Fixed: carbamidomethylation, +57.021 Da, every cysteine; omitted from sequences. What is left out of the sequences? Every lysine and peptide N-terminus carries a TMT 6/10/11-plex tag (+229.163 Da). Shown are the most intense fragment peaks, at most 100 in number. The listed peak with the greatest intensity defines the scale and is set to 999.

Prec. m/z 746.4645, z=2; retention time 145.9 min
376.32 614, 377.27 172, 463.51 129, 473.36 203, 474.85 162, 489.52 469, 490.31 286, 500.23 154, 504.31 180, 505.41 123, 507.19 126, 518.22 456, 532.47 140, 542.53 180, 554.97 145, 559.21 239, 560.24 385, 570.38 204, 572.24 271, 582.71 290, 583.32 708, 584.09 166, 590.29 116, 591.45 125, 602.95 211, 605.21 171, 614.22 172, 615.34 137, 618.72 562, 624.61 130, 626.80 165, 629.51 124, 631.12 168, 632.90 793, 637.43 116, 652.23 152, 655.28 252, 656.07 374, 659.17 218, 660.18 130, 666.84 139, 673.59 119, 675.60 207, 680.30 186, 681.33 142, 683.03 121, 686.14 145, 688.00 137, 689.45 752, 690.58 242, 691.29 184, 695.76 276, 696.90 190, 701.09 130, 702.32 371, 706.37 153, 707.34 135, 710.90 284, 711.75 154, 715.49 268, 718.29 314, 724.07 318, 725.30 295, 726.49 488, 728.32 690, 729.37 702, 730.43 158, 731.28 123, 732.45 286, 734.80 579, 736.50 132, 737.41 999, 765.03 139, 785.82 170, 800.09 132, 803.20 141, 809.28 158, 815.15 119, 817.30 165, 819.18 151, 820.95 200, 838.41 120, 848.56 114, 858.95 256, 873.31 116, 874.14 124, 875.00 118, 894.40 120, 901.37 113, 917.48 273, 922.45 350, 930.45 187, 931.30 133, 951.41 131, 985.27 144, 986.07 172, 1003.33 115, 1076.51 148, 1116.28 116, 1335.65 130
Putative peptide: RRNFAELK (confidence 0.90)
Formula: C61[13C]8H116N18[15N]2O16
Intensity explained: 17%
Protein: Large ribosomal subunit protein uL30 (RPL7, P18124)
Location: 22-29
Neutral mass: 1490.914 Da
Peak assignments: 376.32 (y1+); 489.52 (y2+); 618.72 (y3+); 689.45 (y4+); 542.53 (b2+); 737.41 (precursor-H2O++); 377.27 (y1+ iso1); 690.58 (y4+ iso1)

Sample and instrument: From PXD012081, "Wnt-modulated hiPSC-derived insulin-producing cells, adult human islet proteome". The sample is from Homo sapiens. The sample: run type: fraction series; material: hiPSC-derived pancreatic endocrine cells and adult pancreatic islets (mixed in TMT pool); extract: basic pH reversed-phase peptide fraction. Cleaved with trypsin. For these measurements the instrument was Orbitrap Fusion and fragmentation was done by CID. The fragment scans are low resolution (about ±0.5 m/z).